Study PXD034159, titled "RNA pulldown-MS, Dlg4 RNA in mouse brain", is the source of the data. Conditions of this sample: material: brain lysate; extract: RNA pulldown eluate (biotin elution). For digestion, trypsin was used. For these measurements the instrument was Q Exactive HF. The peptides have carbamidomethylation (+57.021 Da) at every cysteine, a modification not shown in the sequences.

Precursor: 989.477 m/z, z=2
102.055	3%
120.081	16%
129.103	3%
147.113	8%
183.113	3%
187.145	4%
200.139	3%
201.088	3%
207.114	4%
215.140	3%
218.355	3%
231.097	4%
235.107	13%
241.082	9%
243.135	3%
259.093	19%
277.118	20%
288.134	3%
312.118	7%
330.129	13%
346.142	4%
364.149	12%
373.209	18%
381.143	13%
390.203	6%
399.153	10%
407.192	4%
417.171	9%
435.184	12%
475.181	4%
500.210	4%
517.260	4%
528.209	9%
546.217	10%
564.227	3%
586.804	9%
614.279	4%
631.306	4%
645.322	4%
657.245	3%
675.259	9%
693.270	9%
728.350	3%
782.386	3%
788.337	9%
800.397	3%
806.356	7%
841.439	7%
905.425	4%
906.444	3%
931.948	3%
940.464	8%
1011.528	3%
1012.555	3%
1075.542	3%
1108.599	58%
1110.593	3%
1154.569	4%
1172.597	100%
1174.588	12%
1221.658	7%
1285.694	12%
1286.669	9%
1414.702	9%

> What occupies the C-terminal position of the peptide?
That is lysine (K).

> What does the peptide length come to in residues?
Number of residues: 18.

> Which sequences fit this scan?
- EEASFELPGLLM(+15.99)QGSPEK | 99%

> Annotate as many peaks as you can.
y1 = 147.113, y3 = 373.209, y5 = 517.260, y6 = 645.322, y8 = 905.425, y10 = 1075.542, y11 = 1172.597, y11^2+ = 586.804, y12 = 1285.694, y13 = 1414.702, b2 = 259.093, b3 = 330.129, b5 = 564.227, b6 = 693.270, b7 = 806.356, y1-H2O = 129.103, y8-CH4SO = 841.439, y11-CH4SO = 1108.599, y11-H2O = 1154.569, b2-H2O = 241.082, b3-H2O = 312.118, b4-H2O = 399.153, b5-H2O = 546.217, b6-H2O = 675.259, b7-H2O = 788.337, a1 = 102.055, a2 = 231.097, int EA = 201.088, int SF-CO = 207.114, int EL-CO = 215.140, int SF = 235.107, int EL = 243.135, int FE = 277.118, int SFE-H2O = 346.142, int SFE = 364.149, int FEL = 390.203, int EASF = 435.184, imm. F = 120.081

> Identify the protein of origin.
Rab11 family-interacting protein 2 (Rab11fip2, G3XA57), residues 62 to 79.

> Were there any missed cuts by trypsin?
There are none.

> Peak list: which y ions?
y1, y3, y5, y6, y8, y10, y11, y12 and y13.